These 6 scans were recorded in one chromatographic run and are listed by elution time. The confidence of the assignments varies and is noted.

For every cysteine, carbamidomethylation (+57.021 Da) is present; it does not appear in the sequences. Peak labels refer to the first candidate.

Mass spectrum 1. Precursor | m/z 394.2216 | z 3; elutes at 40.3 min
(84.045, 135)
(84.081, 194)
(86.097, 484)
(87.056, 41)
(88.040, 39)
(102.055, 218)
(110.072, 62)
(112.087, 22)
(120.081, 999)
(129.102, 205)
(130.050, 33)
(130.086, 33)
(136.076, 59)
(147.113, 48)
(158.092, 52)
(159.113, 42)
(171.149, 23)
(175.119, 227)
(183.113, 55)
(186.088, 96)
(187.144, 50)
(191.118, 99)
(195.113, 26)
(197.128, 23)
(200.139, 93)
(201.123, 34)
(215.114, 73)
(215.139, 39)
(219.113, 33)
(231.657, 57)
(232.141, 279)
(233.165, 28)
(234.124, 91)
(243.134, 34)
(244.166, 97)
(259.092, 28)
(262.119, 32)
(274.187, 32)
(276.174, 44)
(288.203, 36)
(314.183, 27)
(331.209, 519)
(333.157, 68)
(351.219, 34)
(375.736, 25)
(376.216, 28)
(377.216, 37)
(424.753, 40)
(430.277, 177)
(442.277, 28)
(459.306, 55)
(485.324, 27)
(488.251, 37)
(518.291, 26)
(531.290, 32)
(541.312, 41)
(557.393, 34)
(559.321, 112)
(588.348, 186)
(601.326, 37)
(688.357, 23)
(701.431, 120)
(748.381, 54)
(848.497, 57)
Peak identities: nothing assigned
Top hit: unassigned

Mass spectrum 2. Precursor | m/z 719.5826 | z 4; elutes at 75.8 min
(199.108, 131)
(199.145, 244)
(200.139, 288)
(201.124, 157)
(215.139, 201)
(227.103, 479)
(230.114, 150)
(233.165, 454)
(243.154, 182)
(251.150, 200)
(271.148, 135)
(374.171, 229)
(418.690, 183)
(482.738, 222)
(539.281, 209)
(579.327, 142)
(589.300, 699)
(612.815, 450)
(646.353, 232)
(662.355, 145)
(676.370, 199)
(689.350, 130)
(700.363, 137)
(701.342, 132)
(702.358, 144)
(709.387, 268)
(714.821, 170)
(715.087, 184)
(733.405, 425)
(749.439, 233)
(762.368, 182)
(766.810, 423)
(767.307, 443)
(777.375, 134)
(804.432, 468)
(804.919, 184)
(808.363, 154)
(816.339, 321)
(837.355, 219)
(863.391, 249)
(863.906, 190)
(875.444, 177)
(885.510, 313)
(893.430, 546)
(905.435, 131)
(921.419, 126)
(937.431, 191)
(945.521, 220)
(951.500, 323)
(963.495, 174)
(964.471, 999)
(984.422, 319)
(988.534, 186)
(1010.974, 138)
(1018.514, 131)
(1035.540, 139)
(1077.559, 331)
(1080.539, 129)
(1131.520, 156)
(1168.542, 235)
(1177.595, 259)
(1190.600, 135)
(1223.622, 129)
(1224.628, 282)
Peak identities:
  199.108 internal PE-CO
  200.139 a2
  201.124 internal VT
  227.103 internal PE
  251.150 internal LH
  418.690 b7-H2O++
  482.738 y8++
  539.281 y9++
  579.327 y4
  612.815 y10++
  662.355 y11++
  676.370 y5
  714.821 prec-NH3++++
  733.405 y6
  766.810 b13-H2O++
  767.307 b13-NH3++
  777.375 y13++
  816.339 b14-H2O++
  837.355 b7-NH3
  863.391 y15++
  893.430 y7
  964.471 y8
  984.422 b8-NH3
  1077.559 y9
  1224.628 y10
Top hit: QVTCLHDFFGDDDVFIACGPEKFR at M+2 [80%]; alternatively Q(+0.98)VTCLHDFFGDDDVFIACGPEKFR at M+1 [10%]
Deamidation and a 13C precursor both add about 1 Da.

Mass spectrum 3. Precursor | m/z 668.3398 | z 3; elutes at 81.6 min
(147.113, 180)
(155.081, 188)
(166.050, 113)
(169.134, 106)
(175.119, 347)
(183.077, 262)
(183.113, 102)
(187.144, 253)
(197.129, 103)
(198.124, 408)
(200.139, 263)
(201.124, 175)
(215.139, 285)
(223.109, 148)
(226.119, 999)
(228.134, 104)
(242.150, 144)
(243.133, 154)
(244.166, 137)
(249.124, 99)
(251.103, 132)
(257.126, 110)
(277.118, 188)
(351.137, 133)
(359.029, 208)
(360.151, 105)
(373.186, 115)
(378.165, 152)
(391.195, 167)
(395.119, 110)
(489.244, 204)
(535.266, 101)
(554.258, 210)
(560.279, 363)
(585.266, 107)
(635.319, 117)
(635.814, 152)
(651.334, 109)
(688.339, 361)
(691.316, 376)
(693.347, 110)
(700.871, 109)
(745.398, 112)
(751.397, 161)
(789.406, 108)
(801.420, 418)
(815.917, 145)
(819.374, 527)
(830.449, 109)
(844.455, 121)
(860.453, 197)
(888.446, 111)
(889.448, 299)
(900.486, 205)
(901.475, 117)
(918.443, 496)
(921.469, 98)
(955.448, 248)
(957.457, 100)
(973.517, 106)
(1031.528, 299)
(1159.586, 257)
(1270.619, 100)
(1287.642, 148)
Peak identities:
  175.119 y1
  187.144 internal TL-CO
  197.129 internal TL-H2O
  198.124 a2
  200.139 internal VQ-CO
  215.139 internal TL
  223.109 internal YS-CO
  226.119 b2
  228.134 internal VQ
  242.150 internal LQ
  249.124 internal FE-CO
  251.103 internal YS
  257.126 internal QQ
  277.118 internal FE
  373.186 b3
  378.165 internal FET
  391.195 y3
  554.258 y4
  585.266 b5-H2O
  635.319 y10-H2O++
  635.814 y10-NH3++
  691.316 y5
  700.871 y11++
  751.397 y12++
  815.917 y13++
  819.374 y6
  889.448 y14++
  918.443 y7
  955.448 b8-NH3
  1031.528 y8
  1159.586 y9
  1270.619 y10-NH3
  1287.642 y10
Top hit: (+26.02)-AQFETLQQLVQHYSER [80%]

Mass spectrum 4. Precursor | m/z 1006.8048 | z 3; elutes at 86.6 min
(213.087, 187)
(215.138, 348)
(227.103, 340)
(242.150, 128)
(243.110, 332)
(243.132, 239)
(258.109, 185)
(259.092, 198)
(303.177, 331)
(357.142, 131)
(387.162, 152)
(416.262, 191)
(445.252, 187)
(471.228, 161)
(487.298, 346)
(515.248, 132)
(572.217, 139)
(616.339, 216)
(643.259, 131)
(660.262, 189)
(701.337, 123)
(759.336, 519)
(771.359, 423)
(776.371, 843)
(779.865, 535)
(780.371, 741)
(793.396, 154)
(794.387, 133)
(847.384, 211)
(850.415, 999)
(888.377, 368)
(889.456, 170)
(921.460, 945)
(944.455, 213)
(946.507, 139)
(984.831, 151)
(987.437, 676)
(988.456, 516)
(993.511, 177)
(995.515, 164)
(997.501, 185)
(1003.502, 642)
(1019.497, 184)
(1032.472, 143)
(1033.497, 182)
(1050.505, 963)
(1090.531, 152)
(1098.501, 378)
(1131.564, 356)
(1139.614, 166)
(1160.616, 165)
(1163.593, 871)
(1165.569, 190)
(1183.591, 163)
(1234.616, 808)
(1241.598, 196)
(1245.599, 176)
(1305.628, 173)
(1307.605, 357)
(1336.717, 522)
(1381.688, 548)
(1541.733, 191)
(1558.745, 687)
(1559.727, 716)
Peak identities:
  303.177 y2
  416.262 y3
  487.298 y4
  616.339 y5
  660.262 b6
  759.336 b7
  771.359 y13-NH3++
  776.371 y6
  779.865 y13++
  780.371 y13++ isotope
  888.377 b8
  889.456 y7
  987.437 b9
  1003.502 y8
  1131.564 y9
  1245.599 y10
  1558.745 y13
Top hit: SGEWEAVEVLTEEPDTNQNLCEALQR at M+1 [99%]
Order not shown by the fragments: S1-A6, L10-E13, P14-T16, Q25-R26

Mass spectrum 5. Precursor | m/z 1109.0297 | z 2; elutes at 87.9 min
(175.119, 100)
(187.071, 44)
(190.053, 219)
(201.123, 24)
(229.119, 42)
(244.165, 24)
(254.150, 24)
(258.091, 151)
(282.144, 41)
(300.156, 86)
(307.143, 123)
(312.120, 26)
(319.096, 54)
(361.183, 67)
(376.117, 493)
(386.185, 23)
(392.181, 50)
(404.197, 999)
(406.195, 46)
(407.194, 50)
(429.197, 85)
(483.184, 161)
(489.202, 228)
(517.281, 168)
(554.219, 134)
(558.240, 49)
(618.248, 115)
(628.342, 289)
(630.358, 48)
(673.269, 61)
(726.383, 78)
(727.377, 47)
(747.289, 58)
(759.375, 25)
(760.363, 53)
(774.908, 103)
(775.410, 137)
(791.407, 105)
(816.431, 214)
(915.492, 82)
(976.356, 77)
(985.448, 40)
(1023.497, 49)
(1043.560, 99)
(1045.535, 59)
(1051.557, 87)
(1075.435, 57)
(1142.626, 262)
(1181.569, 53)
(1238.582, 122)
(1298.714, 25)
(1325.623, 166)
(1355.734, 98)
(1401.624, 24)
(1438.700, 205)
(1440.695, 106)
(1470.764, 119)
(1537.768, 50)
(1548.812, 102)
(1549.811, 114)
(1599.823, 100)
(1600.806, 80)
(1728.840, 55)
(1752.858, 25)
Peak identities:
  282.144 internal EGL-H2O
  300.156 internal EGL
  307.143 y2
  386.185 y3-H2O
  404.197 y3
  429.197 internal EGLE
  517.281 y4
  630.358 y5
  726.383 y14-H2O++
  791.407 y15-NH3++
  816.431 y7
  915.492 y8
  976.356 b9
  1043.560 y9
  1075.435 b10
  1142.626 y10
  1298.714 y12
  1355.734 y13
  1401.624 b13
Top hit: (+43.01)-M(+15.99)EGLEENGGVVQVGELLPCK [80%]

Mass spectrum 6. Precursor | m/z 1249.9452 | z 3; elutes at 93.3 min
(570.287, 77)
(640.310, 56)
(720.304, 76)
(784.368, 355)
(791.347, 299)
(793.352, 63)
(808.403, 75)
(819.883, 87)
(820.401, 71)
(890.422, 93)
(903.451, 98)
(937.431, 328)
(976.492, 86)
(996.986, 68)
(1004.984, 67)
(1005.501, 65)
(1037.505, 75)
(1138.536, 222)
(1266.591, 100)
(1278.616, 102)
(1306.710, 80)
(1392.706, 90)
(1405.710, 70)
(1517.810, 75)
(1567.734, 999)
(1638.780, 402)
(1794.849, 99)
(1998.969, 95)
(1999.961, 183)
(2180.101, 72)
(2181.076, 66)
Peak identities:
  720.304 y5
  784.368 y13++
  791.347 y6
  808.403 b7
  819.883 y14++
  890.422 y7
  937.431 b8
  976.492 b17++
  1004.984 b18++
  1138.536 y9
  1266.591 y10
  1278.616 b11
  1567.734 y13
  1638.780 y14
  1794.849 y16
  1998.969 y18
  1999.961 y18 isotope
Top hit: VQIHSQDEPPFIDQLGFGVAPGFQTFVACQEQR at M+2 [85%]
Order not shown by the fragments: V1-D7, P9-F11, I12-L15, G16-F17, P21-F23, T25-F26, C29-R33

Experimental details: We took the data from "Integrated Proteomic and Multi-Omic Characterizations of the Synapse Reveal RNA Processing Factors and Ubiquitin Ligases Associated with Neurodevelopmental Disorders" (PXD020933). Species listed for the study: Homo sapiens and Mus musculus. The study maps the composition of the excitatory synapse by proteomics of postsynaptic density (PSD) preparations from human iPSC-derived induced neurons and third-trimester fetal human cortex. It also maps the interactors of the neurodevelopmental disorder proteins CUL3 and DDX3X by immunoprecipitation from adult mouse cortex, with IgG as control. Conditions of this sample: strain: hiPSC-derived induced neurons; material: induced neurons; time: 3 weeks; extract: postsynaptic density fraction. The sample was digested using trypsin. Spectra were acquired by HCD fragmentation; the instrument was Q Exactive.